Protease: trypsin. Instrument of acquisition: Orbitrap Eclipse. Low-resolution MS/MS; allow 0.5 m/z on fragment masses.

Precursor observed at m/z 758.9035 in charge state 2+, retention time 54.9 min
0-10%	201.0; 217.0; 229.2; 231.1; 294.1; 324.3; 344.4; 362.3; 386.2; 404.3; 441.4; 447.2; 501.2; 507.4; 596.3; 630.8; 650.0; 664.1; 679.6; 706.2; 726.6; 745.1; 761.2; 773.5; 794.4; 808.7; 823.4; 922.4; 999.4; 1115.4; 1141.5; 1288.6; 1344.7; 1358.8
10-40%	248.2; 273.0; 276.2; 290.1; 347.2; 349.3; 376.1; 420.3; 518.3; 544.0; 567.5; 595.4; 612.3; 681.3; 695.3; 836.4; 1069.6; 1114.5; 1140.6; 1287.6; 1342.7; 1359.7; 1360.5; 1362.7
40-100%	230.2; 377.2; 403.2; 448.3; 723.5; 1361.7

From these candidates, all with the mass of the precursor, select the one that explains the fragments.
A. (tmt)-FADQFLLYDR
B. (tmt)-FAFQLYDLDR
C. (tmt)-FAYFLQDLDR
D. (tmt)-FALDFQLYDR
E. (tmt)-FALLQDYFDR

(B)
Ion types: b and y; matched: 7 for A, 16 for B, 10 for C, 8 for D and 6 for E.

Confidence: 0.99
Fragment matches:
- 290.1: y2
- 349.3: a1
- 377.2: b1
- 386.2: y3-NH3
- 403.2: y3
- 404.3: y3 13C
- 420.3: a2
- 448.3: b2
- 501.2: y4-NH3
- 518.3: y4
- 567.5: a3
- 595.4: b3
- 596.3: b3 13C
- 681.3: y5
- 723.5: b4
- 794.4: y6
- 836.4: b5
- 922.4: y7
- 1069.6: y8
- 1114.5: b7
- 1115.4: b7 13C
- 1140.6: y9
- 1141.5: y9 13C
- 1342.7: b9